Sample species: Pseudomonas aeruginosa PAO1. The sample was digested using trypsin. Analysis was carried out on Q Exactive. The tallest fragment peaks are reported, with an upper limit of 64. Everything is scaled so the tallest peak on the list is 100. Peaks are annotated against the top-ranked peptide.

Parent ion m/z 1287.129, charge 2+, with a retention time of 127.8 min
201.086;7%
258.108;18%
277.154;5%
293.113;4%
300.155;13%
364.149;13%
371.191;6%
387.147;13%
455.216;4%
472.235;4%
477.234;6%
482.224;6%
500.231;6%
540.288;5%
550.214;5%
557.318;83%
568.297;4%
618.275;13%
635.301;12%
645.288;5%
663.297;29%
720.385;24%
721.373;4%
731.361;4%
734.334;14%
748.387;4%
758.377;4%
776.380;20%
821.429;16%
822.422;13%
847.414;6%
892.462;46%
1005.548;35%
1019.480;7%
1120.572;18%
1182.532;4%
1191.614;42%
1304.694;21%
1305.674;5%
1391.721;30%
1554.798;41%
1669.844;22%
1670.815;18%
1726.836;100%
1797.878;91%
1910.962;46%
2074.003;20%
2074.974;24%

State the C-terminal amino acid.
Arginine, symbol R.

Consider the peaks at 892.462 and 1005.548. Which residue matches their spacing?
A difference of 113.086 is observed; it matches leucine or isoleucine (L/I), residue mass 113.084.

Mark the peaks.
557.32 y4 | 720.39 y5 | 821.43 y6 | 892.46 y7 | 1005.55 y8 | 1120.57 y9 | 1191.61 y10 | 1304.69 y11 | 1391.72 y12 | 1554.80 y13 | 1726.84 y15 | 1797.88 y16 | 1910.96 y17 | 2074.00 y18 | 300.16 b3 | 371.19 b4 | 500.23 b5 | 663.30 b6 | 776.38 b7 | 847.41 b8 | 1182.53 b11 | 540.29 y4-NH3 | 482.22 b5-H2O | 645.29 b6-H2O | 758.38 b7-H2O | 472.24 a5 | 635.30 a6 | 748.39 a7 | 201.09 internal-EA | 258.11 internal-GEA | 277.15 internal-YL | 293.11 internal-EY | 364.15 internal-AEY | 387.15 internal-GEAE | 477.23 internal-AEYL

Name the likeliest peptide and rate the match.
1) LGEAEYLAGDYSIADIATYPWVR (99%)